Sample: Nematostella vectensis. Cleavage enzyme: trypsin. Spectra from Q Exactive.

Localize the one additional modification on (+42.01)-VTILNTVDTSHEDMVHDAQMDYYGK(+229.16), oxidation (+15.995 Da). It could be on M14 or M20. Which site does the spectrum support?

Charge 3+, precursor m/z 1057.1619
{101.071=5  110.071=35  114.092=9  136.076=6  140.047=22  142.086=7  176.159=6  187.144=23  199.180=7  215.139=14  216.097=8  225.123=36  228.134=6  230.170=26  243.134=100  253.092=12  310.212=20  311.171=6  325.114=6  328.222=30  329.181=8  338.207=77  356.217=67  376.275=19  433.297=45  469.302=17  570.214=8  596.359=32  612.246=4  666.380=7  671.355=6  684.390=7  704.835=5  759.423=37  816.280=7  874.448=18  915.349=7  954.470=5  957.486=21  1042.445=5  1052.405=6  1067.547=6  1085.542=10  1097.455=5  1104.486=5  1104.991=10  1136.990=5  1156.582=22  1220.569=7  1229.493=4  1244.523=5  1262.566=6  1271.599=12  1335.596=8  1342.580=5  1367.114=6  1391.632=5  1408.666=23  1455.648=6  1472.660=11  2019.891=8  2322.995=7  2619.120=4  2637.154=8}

(+42.01)-VTILNTVDTSHEDMVHDAQM(+15.99)DYYGK(+229.16), with M20 as the site. The signal assigned to y8 at 1220.569, y9 at 1335.596 and y10 at 1472.660 is compatible with M20 and not with M14.

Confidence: near certain, 99%
Fragment annotation: 376.275 is y1; 433.297 is y2; 596.359 is y3; 759.423 is y4; 874.448 is y5; 1220.569 is y8; 1335.596 is y9; 1472.660 is y10; 1042.445 is y15^2; 142.086 is b1; 243.134 is b2; 356.217 is b3; 469.302 is b4; 684.390 is b6; 957.486 is y6-CH4SO; 1085.542 is y7-CH4SO; 1156.582 is y8-CH4SO; 1271.599 is y9-CH4SO; 1408.666 is y10-CH4SO; 1455.648 is y10-NH3; 2019.891 is y15-CH4SO; 2322.995 is y18-CH4SO; 2637.154 is y21-CH4SO; 1342.580 is y21-NH3^2; 225.123 is b2-H2O; 338.207 is b3-H2O; 666.380 is b6-H2O; 114.092 is a1; 215.139 is a2; 328.222 is a3; 216.097 is int NT; 228.134 is int LN; 253.092 is int HD; 311.171 is int LNT-H2O; 329.181 is int LNT; 101.071 is Q immonium; 110.071 is H immonium; 136.076 is Y immonium; 230.170 is tag ion